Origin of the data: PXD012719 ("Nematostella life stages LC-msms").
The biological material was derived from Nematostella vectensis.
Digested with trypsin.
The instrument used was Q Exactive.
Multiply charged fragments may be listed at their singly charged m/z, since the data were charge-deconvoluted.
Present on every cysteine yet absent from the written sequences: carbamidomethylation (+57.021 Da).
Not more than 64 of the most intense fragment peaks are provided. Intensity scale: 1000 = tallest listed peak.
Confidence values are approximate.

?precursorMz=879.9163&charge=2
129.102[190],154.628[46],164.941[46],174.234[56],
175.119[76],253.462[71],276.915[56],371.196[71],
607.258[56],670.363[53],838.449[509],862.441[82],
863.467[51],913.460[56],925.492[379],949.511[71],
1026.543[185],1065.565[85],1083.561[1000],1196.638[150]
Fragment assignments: 175.119 y1 | 670.363 y7 | 838.449 y9 | 925.492 y10 | 1026.543 y11 | 1083.561 y12 | 1196.638 y13 | 1065.565 y12-H2O
Rank 1: GDSTDSLGTSPAQAAAGPR
Reliability: 90%
Alternative assignments: none close
PTMs: none
Elemental formula: C70H115N23O30
Intensity explained: 74%
Backbone bonds with an ion: 7 of 18
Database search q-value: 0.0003
Protein match: Uncharacterized protein (NEMVEDRAFT_v1g214998, A7SNK8)
Order not shown by the fragments: G1-S6, P11-A12, Q13-P18